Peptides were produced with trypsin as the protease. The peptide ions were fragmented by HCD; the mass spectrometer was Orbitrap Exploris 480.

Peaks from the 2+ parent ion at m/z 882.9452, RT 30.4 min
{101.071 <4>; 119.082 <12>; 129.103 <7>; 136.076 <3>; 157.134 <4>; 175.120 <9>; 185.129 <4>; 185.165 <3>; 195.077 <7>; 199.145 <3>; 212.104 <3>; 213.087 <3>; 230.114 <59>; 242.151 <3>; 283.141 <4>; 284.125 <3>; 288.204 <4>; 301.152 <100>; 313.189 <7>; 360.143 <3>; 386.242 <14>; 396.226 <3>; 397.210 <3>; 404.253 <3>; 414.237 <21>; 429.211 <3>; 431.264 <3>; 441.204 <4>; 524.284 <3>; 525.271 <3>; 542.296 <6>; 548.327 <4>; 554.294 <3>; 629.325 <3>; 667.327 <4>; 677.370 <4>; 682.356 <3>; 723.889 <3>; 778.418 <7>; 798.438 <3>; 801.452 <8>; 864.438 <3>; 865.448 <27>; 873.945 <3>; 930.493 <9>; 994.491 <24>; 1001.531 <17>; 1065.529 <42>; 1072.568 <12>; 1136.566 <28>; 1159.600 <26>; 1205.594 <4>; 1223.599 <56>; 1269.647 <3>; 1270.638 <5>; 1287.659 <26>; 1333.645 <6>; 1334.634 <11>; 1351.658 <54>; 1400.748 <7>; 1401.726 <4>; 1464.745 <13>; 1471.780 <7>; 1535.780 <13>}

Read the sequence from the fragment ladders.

Precursor at m/z 882.9452 and 2+, hence neutral mass 1763.876 Da.

y ladder (C-terminus first), start = water + proton (19.018):
y1 175.120: +156.102 = R
y2 288.204: +113.084 = L/I
y4 548.327: +260.123 = perhaps L/I + M(+15.99), or P + Y (order unknown)
y5 677.370: +129.043 = E
y6 778.418: +101.048 = T
y7 865.448: +87.030 = S
y8 994.491: +129.043 = E
y9 1065.529: +71.038 = A
y10 1136.566: +71.037 = A
y11 1223.599: +87.033 = S
y12 1351.658: +128.059 = Q
y13 1464.745: +113.087 = L/I
y14 1535.780: +71.035 = A
Gap from the last y ion to MH+: 229.10 = perhaps Q + T (order unknown)

b series | from N-terminus | start H+ (1.007):
b2 230.114: +229.107 = perhaps Q + T (order unknown)
b3 301.152: +71.038 = A
b4 414.237: +113.085 = L/I
b5 542.296: +128.059 = Q
b6 629.325: +87.029 = S

What the steps support is <gap 229.107>ALQSAAESTE<gap 260.123>LR; they leave the rest open. Leu and Ile weigh the same, so both are written L.

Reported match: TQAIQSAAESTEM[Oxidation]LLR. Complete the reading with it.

Gap 229.107 -> TQ (229.106)
Gap 260.123 -> M[Oxidation]L (260.119)
Its calculated mass is 1763.872 Da, and the precursor gives 1763.876.

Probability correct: 99%
Peaks accounted for: {"b3": 301.152, "b2": 230.114, "y11": 1223.599, "y12": 1351.658, "y9": 1065.529, "y10": 1136.566, "y7": 865.448, "y11-CH4SO": 1159.600, "y12-CH4SO": 1287.659, "y8": 994.491, "b4": 414.237, "y9-CH4SO": 1001.531, "a4": 386.242, "y14": 1535.780, "y13": 1464.745, "y10-CH4SO": 1072.568, "y12-NH3": 1334.634, "y1": 175.120, "y8-CH4SO": 930.493, "y7-CH4SO": 801.452, "internal QAI": 313.189, "y14-CH4SO": 1471.780, "y6": 778.418, "y13-CH4SO": 1400.748, "b5": 542.296, "y12-H2O": 1333.645, "y12-H2O 2+": 667.327, "internal AI-CO": 157.134, "y5": 677.370, "y11-H2O": 1205.594, "immonium Q": 101.071, "y4": 548.327, "b3-H2O": 283.141, "y2": 288.204, "internal AI": 185.129, "b4-H2O": 396.226, "b3-NH3": 284.125, "internal IQ": 242.151, "b2-H2O": 212.104, "b6": 629.325, "prec-H2O 2+": 873.945, "b2-NH3": 213.087, "b5-H2O": 524.284, "b7-H2O": 682.356, "b4-NH3": 397.210, "b5-NH3": 525.271}